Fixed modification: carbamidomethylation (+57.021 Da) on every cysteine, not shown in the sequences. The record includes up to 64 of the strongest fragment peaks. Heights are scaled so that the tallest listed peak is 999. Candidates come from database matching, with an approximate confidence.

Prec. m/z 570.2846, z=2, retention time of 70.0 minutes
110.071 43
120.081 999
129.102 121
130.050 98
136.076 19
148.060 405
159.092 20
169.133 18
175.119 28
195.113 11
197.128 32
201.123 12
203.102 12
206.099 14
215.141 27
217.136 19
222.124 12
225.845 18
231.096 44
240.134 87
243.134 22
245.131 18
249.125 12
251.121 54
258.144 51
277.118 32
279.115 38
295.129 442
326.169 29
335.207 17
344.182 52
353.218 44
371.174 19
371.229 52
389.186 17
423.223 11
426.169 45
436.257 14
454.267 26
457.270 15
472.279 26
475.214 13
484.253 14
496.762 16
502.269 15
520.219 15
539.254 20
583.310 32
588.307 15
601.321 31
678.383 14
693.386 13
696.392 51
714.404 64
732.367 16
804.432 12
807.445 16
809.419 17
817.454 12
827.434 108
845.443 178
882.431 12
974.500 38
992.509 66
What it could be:
  EKLTELMFE - 99%
Modified residues: none | Precursor mass error: -3.0 ppm | Specificity: one end was not made by the enzyme | Order not shown by the fragments: E1-K2
Annotated peaks: 120.08 -> imm F, 295.13 -> y(2), 148.06 -> y(1), 845.44 -> b(7), 827.43 -> b(7)-H2O, 130.05 -> y(1)-H2O, 240.13 -> b(2)-H2O, 992.51 -> b(8), 714.40 -> b(6), 251.12 -> int. MF-CO, 371.23 -> b(3), 344.18 -> int. LTE, 258.14 -> b(2), 696.39 -> b(6)-H2O, 426.17 -> y(3), 353.22 -> b(3)-H2O, 231.10 -> int. TE, 974.50 -> b(8)-H2O, 279.12 -> int. MF, 583.31 -> b(5)-H2O, 197.13 -> int. LT-H2O, 277.12 -> y(2)-H2O, 601.32 -> b(5), 326.17 -> int. LTE-H2O, 215.14 -> int. LT, 454.27 -> b(4)-H2O, 472.28 -> b(4), 243.13 -> int. EL, 539.25 -> y(4), 217.14 -> int. LM-CO, 245.13 -> int. LM, 496.76 -> b(8)^2+, 203.10 -> int. TE-CO, 882.43 -> y(7), 817.45 -> a(7), 423.22 -> b(7)^2+

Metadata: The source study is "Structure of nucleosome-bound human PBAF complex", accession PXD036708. Taxonomy: Homo sapiens. Recorded for this sample: strain: Expi293F; material: purified recombinant PBAF complex bound to acetylated nucleosome; treatment: DSS cross-linking with ADP-BeF3. The sample was digested using trypsin. The measurements used Q Exactive as the mass spectrometer and HCD for fragmentation.